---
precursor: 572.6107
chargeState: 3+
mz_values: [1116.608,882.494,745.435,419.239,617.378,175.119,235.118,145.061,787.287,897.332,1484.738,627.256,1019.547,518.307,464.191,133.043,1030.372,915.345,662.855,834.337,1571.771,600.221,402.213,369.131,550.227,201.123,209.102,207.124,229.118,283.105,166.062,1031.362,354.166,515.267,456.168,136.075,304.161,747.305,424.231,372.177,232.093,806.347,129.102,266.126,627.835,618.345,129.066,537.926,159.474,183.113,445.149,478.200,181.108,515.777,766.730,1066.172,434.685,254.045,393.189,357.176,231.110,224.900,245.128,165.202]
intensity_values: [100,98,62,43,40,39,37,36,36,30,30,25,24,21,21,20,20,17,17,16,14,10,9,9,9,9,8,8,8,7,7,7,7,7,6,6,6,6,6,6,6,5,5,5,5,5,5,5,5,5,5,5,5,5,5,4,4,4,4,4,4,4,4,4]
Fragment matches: 175.12 y1+ +R | 419.24 y3+ +PF | 518.31 y4+ +V | 617.38 y5+ +V | 745.44 y6+ +Q | 882.49 y7+ +H | 1019.55 y8+ +H | 1116.61 y9+ +P | 662.86 y11++ +AH | 1484.74 y12+ +C(cam) | 1571.77 y13+ +S | 145.06 b2+ +SG | 232.09 b3+ +S | 600.22 b6+ +C(cam)AH | 834.34 b8+ +PH | 550.23 b10++ +HQ | 402.21 y3-NH3+ | 445.15 b5-H2O+ | 181.11 int(AH-CO) | 207.12 int(HP-CO) | 209.10 int(AH) | 235.12 int(HP) | 245.13 int(PF) | 266.13 int(HQ) | 369.13 int(C(cam)AH) | 372.18 int(HPH) | 456.17 int(SC(cam)AH) | 133.04 imm C(cam)
Suggested sequence: SGSC(cam)AHPHHQVVPFR
Certainty: 99%
Also possible: none
Mods: carbamidomethylation on C4 | Chemical formula: C74H110N26O20S | Theoretical neutral mass: 1714.8110 Da | Precursor error: -0.4 ppm | Matched intensity: 69% | Bonds covered: 11 of 14 | Measured neutral mass: 1714.810 Da

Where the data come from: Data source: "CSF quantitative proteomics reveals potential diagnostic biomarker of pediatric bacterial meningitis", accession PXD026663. Sampled organism(s): Homo sapiens. Sample conditions: material: cerebrospinal fluid. The protein sample was treated with trypsin for digestion. Mass spectrometer used: Q Exactive. Fragment peaks have been charge-reduced to 1+ wherever their charge could be determined.